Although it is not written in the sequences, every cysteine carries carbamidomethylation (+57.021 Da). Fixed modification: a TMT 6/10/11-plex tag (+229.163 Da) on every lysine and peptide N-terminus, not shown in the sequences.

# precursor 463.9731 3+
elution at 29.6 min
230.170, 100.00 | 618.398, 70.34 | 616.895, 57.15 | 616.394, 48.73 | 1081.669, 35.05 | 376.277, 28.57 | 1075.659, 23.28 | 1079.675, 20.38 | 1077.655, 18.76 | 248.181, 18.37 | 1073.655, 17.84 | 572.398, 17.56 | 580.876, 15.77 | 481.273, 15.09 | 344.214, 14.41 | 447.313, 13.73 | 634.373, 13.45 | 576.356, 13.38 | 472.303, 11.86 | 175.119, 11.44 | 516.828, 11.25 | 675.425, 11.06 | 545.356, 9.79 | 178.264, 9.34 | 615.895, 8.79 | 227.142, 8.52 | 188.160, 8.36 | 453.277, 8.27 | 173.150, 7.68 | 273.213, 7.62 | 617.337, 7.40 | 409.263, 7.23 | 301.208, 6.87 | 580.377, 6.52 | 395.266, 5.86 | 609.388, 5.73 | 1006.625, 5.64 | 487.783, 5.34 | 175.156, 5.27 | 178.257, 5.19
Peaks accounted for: 376.277 [y1 +K]; 447.313 [y2 +A]; 576.356 [y3 +E]; 675.425 [y4 +V]; 545.356 [y6²⁺ +GK]; 301.208 [b1 +A]; 472.303 [b5²⁺]; 273.213 [a1]; 230.170 [cleaved tag]
Peptide call: AGKVEAK
Reliability: 90%
Modified residues: only the fixed ones
Chemical formula: C54[13C]12H115N12[15N]3O16
Theoretical neutral mass: 1388.8960 Da
Share of listed intensity explained: 28%
Backbone bonds with an ion: 5 of 6
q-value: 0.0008
From protein: Pyrroline-5-carboxylate reductase 3 (Pycr3, A0A061IJX1)
Protein positions: 30-36
Stretches of unproven order: G2-K3

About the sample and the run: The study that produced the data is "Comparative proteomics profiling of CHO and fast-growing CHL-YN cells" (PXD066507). Derived from Cricetulus griseus. Recorded for this sample: tmt channels: CHO-K1-IgG cells, CHL-YN-IgG cells, lung tissue (triplicates); fraction: 12. The peptides come from proteins digested with trypsin. Fragmentation by HCD; spectra measured on Orbitrap Fusion Lumos.